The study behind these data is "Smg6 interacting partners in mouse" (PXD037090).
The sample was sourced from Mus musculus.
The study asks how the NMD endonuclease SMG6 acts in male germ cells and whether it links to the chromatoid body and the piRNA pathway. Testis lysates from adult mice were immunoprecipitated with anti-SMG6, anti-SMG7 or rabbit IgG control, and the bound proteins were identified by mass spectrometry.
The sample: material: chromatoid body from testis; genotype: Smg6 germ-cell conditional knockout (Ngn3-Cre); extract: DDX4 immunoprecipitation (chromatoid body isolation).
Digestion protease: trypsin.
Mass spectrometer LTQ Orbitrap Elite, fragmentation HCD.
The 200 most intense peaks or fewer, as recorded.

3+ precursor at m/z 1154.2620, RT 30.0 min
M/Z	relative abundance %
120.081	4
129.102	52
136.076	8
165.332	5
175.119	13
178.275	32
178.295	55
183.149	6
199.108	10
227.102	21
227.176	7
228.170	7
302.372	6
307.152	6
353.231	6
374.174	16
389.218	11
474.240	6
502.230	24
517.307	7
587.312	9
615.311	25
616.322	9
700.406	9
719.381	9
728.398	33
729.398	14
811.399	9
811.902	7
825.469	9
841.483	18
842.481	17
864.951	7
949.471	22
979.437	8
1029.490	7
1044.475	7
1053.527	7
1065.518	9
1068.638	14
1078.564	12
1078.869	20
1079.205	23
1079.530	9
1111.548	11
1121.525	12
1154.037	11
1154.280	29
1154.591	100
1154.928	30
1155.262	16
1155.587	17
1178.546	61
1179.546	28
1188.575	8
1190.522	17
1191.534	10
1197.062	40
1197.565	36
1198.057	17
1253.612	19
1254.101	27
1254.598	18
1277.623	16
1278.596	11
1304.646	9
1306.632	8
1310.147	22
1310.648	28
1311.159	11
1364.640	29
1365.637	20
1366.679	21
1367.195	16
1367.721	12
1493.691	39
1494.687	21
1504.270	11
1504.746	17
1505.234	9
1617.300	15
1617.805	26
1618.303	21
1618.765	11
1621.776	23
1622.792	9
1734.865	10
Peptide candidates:
1) KVPEFQLLIGDDATAQLKESVGGDTEAMASALR - 99%
Modified residues: none
Elemental formula: C149H246N40O52S
Theoretical neutral mass: 3459.7555 Da
Precursor mass error: +2.5 ppm
Matched intensity: 51%
Backbone bonds with an ion: 18 of 32
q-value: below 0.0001
Order not fixed by the main ion series: K1-V2, P3-E4, F5-Q6, G10-D12, A13-Q16, G23-D24, T25-E26, A27-M28, A29-L32
Fragment ions: y1 (175.119) | y5 (517.307) | y7 (719.381) | y9 (949.471) | y11 (1121.525) | y12 (1178.546) | y13 (1277.623) | y14 (1364.640) | y15 (1493.691) | y16 (1621.776) | y16++ (811.399) | y17 (1734.865) | y21++ (1053.527) | y24++ (1197.062) | y25++ (1253.612) | y26++ (1310.147) | y27++ (1366.679) | y29++ (1504.270) | y31++ (1617.300) | b2 (228.170) | b9 (1068.638) | internal-PE-CO (199.108) | internal-PE (227.102) | internal-LL (227.176) | internal-FQL (389.218) | internal-PEFQ (502.230) | internal-PEFQL (615.311) | internal-PEFQLL (728.398) | immonium F (120.081) | internal-PEFQLL isotope (729.398) | y16++ isotope (811.902) | y12 isotope (1179.546) | y24++ isotope (1197.565) | y24++ 2nd isotope (1198.057) | y26++ isotope (1310.648) | y26++ 2nd isotope (1311.159) | y14 isotope (1365.637) | y15 isotope (1494.687) | y31++ isotope (1617.805) | y31++ 2nd isotope (1618.303) | y16 isotope (1622.792)